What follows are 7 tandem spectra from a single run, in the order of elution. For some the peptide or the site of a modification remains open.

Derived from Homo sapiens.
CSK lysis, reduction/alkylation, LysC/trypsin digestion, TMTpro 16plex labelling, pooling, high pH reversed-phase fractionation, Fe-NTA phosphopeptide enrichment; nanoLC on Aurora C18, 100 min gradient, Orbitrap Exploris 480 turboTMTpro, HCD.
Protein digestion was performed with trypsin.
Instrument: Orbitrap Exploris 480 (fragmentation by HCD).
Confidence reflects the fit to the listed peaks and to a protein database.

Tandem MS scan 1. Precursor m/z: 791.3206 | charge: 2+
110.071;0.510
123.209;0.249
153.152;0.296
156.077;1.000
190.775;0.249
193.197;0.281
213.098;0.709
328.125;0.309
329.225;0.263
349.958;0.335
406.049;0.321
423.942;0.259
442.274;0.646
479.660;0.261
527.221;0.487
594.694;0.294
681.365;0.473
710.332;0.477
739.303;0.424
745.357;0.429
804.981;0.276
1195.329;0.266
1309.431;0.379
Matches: {"(+304.21)-HSM(+15.99)S(+79.97)PDAQDGH": "98%"}
Source protein: Cordon-bleu protein-like 1 (COBLL1, Q53SF7); Cleavage: one end was not made by the enzyme; Residues the ladder does not order: S2-S4, P5-D6, A7-Q8
Peak assignments:
mz,ion
110.071,H immonium
156.077,y1
213.098,y2
328.125,y3
442.274,b1
527.221,y5
739.303,y7
745.357,b4-H3PO4

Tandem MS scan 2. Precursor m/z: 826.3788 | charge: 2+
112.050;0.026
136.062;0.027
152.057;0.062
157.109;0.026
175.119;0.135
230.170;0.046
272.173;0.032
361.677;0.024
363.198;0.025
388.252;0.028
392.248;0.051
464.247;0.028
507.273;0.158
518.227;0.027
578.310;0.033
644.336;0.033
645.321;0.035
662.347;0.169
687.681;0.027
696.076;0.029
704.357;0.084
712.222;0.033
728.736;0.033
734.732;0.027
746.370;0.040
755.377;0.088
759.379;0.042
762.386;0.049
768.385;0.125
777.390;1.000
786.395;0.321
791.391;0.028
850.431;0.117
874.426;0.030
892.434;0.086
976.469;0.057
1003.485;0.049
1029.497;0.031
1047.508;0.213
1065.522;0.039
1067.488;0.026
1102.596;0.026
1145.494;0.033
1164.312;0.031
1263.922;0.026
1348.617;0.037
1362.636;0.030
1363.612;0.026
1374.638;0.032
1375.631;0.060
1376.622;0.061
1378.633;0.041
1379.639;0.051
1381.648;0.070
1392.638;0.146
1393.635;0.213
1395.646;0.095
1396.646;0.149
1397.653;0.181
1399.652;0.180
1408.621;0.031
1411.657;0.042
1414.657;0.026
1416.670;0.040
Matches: {"(+304.21)-SDAGS(+79.97)STPTTSTR": "95%"}
Source protein: SWI/SNF-related matrix-associated actin-dependent regulator of chromatin subfamily A member 4 (SMARCA4, P51532); Cleavage: one end was not made by the enzyme; Residues the ladder does not order: G4-S5, S6-T7, P8-T9, S11-T12
Peak assignments:
mz,ion
157.109,y1-H2O
175.119,y1
363.198,y3
392.248,b1
464.247,y4
507.273,b2
578.310,b3
644.336,y6-H2O
645.321,y6-NH3
662.347,y6
704.357,b5-H3PO4
746.370,y7-NH3
777.390,prec-H3PO4^2
791.391,b6-H3PO4
850.431,y8
892.434,b7-H3PO4
976.469,y10-H3PO4
1047.508,y11-H3PO4
1145.494,y11

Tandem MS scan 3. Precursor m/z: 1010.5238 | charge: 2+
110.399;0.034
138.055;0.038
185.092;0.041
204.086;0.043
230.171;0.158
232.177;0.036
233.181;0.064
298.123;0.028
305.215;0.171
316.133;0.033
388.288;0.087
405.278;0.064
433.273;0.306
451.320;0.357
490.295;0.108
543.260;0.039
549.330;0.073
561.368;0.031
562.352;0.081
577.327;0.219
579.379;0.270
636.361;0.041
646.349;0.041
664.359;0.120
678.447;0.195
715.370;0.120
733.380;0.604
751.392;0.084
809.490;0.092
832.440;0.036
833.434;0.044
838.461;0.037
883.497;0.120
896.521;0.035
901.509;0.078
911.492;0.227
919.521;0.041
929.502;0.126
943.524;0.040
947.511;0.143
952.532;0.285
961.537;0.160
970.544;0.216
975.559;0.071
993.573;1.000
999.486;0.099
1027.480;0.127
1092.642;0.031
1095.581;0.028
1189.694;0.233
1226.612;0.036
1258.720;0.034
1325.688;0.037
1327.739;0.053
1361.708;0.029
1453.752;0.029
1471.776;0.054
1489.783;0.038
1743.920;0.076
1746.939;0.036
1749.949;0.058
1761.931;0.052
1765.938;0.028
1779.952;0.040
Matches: {"(+304.21)-QGSSS(+79.97)PVPSMVQK(+304.21)": "99%"}
Source protein: Nuclear pore complex protein Nup214 (NUP214, P35658); Cleavage: one end was not made by the enzyme; Residues the ladder does not order: none
Peak assignments:
mz,ion
185.092,int(PS)
298.123,int(PSM-H2O)
305.215,tag ion
316.133,int(PSM)
405.278,a1
433.273,b1
451.320,y1
490.295,b2
543.260,int(PSMVQ)
549.330,a3
561.368,y2-H2O
562.352,y2-NH3
577.327,b3
579.379,y2
636.361,a4
646.349,b4-H2O
664.359,b4
678.447,y3
733.380,b5-H3PO4
809.490,y4
896.521,y5
929.502,b7-H3PO4
961.537,prec-H3PO4^2
975.559,y6-H2O
993.573,y6
999.486,a7
1027.480,b7
1092.642,y7
1189.694,y8
1258.720,y9-H3PO4

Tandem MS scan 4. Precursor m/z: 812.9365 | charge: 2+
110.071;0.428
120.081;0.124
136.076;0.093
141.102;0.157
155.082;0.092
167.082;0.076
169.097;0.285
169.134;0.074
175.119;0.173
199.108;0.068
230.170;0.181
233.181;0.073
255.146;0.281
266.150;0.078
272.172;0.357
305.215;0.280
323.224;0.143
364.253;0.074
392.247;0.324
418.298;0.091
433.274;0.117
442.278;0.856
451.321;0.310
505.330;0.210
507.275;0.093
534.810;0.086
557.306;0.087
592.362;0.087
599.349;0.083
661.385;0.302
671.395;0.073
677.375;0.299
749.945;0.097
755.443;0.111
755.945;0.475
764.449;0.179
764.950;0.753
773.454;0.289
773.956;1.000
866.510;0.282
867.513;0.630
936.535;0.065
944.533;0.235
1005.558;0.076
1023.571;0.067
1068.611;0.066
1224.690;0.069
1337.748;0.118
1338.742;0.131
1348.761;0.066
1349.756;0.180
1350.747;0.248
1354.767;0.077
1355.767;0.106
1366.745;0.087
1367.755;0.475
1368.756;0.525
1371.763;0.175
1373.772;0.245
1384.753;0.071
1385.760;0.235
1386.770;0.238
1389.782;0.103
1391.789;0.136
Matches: {"(+304.21)-SISS(+79.97)PVLDAVPR": "98%"}
Source protein: Serine/arginine repetitive matrix protein 2 (SRRM2, Q9UQ35); Cleavage: one end was not made by the enzyme; Residues the ladder does not order: P5-L7, A9-V10
Peak assignments:
mz,ion
175.119,y1
255.146,y2-NH3
272.172,y2
305.215,tag ion
364.253,a1
392.247,b1
442.278,y4
505.330,b2
557.306,y5
592.362,b3
661.385,b4-H3PO4
866.510,y8

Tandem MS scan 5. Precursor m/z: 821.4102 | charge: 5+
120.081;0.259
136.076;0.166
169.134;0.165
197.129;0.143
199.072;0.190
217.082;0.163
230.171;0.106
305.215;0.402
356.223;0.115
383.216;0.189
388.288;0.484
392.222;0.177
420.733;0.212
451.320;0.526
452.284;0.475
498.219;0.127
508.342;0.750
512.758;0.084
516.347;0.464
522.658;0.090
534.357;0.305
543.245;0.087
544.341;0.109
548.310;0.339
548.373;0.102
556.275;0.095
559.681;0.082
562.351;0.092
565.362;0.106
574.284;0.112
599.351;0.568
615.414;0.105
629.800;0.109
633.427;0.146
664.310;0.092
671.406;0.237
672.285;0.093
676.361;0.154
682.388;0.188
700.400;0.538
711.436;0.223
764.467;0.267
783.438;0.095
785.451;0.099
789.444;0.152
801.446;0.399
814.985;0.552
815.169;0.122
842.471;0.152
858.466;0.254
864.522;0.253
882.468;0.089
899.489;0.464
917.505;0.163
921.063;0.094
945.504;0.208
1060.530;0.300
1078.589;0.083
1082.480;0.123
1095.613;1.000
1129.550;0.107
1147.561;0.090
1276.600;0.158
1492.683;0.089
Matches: {"(+304.21)-FFTTGSDSESESSLS(+79.97)GEELVTK(+304.21)PVGGNYGK(+304.21) as its M+1 isotope": "35%", "(+304.21)-FFTTGSDSESESS(+79.97)LSGEELVTK(+304.21)PVGGNYGK(+304.21) as its M+1 isotope": "30%", "(+304.21)-FFTTGSDSESES(+79.97)SLSGEELVTK(+304.21)PVGGNYGK(+304.21) as its M+1 isotope": "25%", "(+304.21)-FFTTGSDSES(+79.97)ESSLSGEELVTK(+304.21)PVGGNYGK(+304.21) as its M+1 isotope": "5%"}
Peak assignments for the first candidate:
mz,ion
120.081,F immonium
136.076,Y immonium
169.134,int(PV-CO)
197.129,int(PV)
199.072,int(SE-H2O)
217.082,int(SE)
305.215,tag ion
451.320,y1
452.284,b1
508.342,y2
516.347,int(TK(+304.21)-H2O)
534.357,int(TK(+304.21))
548.310,y8^2
599.351,b2
615.414,int(VTK(+304.21)-H2O)
633.427,int(VTK(+304.21))
671.406,y3
682.388,b3-H2O
700.400,b3
764.467,y9^2
783.438,b4-H2O
785.451,y4
801.446,b4
814.985,y10^2
842.471,y5
858.466,b5
864.522,y11^2
882.468,y6-NH3
899.489,y6
917.505,a6
921.063,y12^2
945.504,b6
1060.530,b7
1078.589,y8-NH3
1095.613,y8
1129.550,b8-H2O
1147.561,b8
1276.600,b9
1492.683,b11

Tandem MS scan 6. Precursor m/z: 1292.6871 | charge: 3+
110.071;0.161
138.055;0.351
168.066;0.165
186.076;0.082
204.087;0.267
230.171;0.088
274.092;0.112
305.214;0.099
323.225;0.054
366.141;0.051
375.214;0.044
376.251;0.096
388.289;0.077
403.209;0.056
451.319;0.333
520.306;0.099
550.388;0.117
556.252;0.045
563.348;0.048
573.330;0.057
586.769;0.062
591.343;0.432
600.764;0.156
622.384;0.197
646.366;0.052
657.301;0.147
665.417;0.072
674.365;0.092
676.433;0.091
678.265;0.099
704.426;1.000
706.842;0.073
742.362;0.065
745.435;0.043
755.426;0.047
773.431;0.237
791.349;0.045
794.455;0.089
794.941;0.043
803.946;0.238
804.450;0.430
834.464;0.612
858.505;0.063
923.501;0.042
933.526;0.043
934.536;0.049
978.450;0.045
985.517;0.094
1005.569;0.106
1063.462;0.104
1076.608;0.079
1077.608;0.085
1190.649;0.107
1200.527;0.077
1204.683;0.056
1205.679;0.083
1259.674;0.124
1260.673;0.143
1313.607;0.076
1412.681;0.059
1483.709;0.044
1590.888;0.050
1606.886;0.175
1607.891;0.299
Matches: {"(+304.21)-AGSALPGFANS(+79.97)PAGSTSVVLVPPAHGTLVPDGNK(+304.21) as its M+2 isotope": "65%", "(+304.21)-AGSALPGFANSPAGS(+79.97)TSVVLVPPAHGTLVPDGNK(+304.21) as its M+2 isotope": "10%", "(+304.21)-AGSALPGFANSPAGSTS(+79.97)VVLVPPAHGTLVPDGNK(+304.21) as its M+2 isotope": "10%", "(+304.21)-AGSALPGFANSPAGST(+79.97)SVVLVPPAHGTLVPDGNK(+304.21) as its M+2 isotope": "5%"}
Source protein: Protein transport protein Sec16A (SEC16A, O15027)
Peak assignments for the first candidate:
mz,ion
110.071,H immonium
305.214,tag ion
376.251,b1
403.209,int(PPAH)
451.319,y1
520.306,b3
563.348,a4
573.330,b4-H2O
591.343,b4
622.384,y3
676.433,a5
704.426,b5
755.426,y12^2
794.941,y13-H2O^2
803.946,y13^2
804.450,y13^2+i
834.464,y5
858.505,b7
933.526,y6
934.536,y6+i
1005.569,b8
1076.608,b9
1077.608,b9+i
1190.649,b10
1204.683,y9
1205.679,y9+i
1259.674,b11-H3PO4
1260.673,b11-H3PO4+i
1606.886,y13
1607.891,y13+i

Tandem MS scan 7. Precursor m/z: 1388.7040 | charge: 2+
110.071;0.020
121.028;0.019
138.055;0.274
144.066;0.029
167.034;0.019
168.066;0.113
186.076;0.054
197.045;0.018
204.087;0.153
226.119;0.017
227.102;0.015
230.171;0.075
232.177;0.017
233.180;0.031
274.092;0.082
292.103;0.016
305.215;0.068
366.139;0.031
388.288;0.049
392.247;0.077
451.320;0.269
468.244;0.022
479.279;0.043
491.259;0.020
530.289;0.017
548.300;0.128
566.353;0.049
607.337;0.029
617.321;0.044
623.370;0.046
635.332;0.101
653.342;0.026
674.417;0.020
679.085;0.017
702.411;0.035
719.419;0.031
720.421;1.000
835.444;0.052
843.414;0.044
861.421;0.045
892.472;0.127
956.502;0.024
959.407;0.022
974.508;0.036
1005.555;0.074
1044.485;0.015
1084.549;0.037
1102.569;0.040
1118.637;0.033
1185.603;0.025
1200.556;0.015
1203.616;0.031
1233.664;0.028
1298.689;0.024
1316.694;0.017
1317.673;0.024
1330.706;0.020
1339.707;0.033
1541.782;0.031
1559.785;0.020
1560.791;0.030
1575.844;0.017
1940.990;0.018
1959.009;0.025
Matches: {"(+304.21)-SSSS(+79.97)PELQTLQDILGDPGDK(+304.21) as its M+1 isotope": "55%", "(+304.21)-SSS(+79.97)SPELQTLQDILGDPGDK(+304.21) as its M+1 isotope": "40%"}
Source protein: Tuberin (TSC2, P49815)
Peak assignments for the first candidate:
mz,ion
227.102,int(PE)
305.215,tag ion
392.247,b1
451.320,y1
468.244,int(PELQ)
479.279,b2
548.300,b3-H2O
566.353,y2
623.370,y3
635.332,b4-H3PO4
702.411,y4-H2O
720.421,y4
835.444,y5
861.421,b6-H3PO4
892.472,y6
959.407,b6
974.508,b7-H3PO4
1005.555,y7
1102.569,b8-H3PO4
1118.637,y8
1200.556,b8
1203.616,b9-H3PO4
1233.664,y9
1316.694,b10-H3PO4
1559.785,b12-H3PO4
1560.791,b12-H3PO4+i
1575.844,y12